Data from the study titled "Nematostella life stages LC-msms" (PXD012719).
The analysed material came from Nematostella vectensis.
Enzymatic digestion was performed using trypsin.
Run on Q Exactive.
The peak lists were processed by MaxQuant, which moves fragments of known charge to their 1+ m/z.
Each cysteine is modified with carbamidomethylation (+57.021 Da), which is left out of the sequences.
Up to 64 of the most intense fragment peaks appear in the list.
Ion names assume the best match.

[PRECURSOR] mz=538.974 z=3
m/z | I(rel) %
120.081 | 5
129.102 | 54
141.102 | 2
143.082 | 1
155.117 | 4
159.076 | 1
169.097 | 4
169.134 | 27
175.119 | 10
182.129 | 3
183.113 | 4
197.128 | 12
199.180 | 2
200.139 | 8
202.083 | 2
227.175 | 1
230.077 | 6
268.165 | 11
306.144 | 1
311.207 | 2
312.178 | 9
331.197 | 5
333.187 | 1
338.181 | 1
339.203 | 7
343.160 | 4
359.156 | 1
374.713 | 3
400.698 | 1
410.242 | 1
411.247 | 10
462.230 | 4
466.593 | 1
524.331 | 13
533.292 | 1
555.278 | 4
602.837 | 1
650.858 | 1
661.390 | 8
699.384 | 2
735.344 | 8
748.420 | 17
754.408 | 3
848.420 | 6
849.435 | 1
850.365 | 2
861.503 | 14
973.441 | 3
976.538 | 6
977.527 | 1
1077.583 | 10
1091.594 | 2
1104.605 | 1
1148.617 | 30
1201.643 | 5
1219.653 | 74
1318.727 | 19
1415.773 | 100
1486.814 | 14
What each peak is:
- 175.119: y1+ +R
- 312.178: y2+ +H
- 411.247: y3+ +V
- 524.331: y4+ +L
- 661.390: y5+ +H
- 331.197: y5++
- 748.420: y6+ +S
- 374.713: y6++
- 861.503: y7+ +I
- 976.538: y8+ +D
- 1077.583: y9+ +T
- 1148.617: y10+ +A
- 1219.653: y11+ +A
- 1318.727: y12+ +V
- 1415.773: y13+ +P
- 1486.814: y14+ +A
- 200.139: b2+ +KA
- 754.408: b8+
- 1091.594: b11+ +ISH
- 602.837: b12++ +L
- 1201.643: y11-H2O+
- 650.858: y12-H2O++
- 699.384: y13-H2O++
- 182.129: b2-H2O+
- 183.113: b2-NH3+
- 141.102: int AP-CO
- 143.082: int AA
- 169.097: int AP
- 169.134: int PV-CO
- 197.128: int PV
- 268.165: int APV
- 338.181: int ISH
- 339.203: int APVA
- 359.156: int AATD
- 555.278: int PVAATD
Putative peptide: KAPVAATDISHLVHR
Assignment confidence: 0.99
Chemical formula: C71H119N23O20
Calculated monoisotopic mass: 1613.9002 Da
Matched intensity: 79%
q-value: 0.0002
Protein match: Nuclear autoantigenic sperm protein (NEMVEDRAFT_v1g245662, A7SJG6)
Location: 378-392
Neutral mass: 1613.900 Da
Stretches of unproven order: none